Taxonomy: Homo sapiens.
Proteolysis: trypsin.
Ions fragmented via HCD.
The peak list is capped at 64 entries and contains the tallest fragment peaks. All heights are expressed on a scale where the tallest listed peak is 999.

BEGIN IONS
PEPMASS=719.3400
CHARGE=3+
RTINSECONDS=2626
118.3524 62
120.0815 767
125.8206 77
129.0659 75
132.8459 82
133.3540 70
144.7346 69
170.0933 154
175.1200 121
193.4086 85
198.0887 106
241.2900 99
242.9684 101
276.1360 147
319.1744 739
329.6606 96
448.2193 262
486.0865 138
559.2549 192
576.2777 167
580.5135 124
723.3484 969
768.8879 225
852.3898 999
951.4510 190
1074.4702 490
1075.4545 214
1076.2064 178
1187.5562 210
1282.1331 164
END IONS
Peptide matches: {"QSFQ(+0.98)EARDELVEFQEGSR": "likely, 70%", "QSFQEARDELVEFQEGSR selected as M+1": "unlikely, 10%", "Q(+0.98)SFQEARDELVEFQEGSR": "unlikely, 5%"}
Measured neutral mass: 2154.998 Da
Marked peaks, taking the likeliest candidate: 120.0815 [imm(F)]; 175.1200 [y1]; 198.0887 [b2-H2O]; 276.1360 [int FQ]; 319.1744 [y3]; 448.2193 [y4]; 559.2549 [y5-NH3]; 576.2777 [y5]; 723.3484 [y6]; 852.3898 [y7]; 951.4510 [y8]